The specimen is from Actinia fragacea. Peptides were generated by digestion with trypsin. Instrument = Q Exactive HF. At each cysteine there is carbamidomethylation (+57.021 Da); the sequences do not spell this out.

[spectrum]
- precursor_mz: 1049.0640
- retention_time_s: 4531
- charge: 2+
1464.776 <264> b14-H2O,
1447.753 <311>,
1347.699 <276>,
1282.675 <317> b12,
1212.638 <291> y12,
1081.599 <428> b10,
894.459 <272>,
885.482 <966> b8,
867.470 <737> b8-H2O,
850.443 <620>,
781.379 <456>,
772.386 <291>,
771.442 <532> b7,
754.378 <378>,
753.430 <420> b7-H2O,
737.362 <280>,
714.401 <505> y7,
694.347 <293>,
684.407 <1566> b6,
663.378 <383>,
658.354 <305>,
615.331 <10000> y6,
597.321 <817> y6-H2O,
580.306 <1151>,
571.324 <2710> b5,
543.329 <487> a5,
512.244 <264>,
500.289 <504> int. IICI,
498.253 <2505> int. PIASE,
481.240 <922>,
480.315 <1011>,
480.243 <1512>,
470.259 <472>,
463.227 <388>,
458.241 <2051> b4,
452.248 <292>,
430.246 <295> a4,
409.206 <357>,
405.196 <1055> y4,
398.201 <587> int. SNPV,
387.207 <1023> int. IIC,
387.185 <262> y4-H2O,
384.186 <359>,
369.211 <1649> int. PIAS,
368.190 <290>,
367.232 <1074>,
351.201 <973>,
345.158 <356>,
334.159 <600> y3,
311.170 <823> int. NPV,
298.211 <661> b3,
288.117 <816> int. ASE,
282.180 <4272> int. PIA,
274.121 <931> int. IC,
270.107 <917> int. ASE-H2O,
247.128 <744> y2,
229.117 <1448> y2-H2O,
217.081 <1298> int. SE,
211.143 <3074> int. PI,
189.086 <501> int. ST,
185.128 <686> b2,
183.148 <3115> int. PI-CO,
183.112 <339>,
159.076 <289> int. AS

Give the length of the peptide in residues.
Peptide length = 20 residues.

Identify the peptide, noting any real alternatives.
{"AIICIISNPVNSTVPIASEV": 0.99}

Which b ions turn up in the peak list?
b2, b3, b4, b5, b6, b7, b8, b10 and b12.

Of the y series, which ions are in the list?
y2, y3, y4, y6, y7 and y12.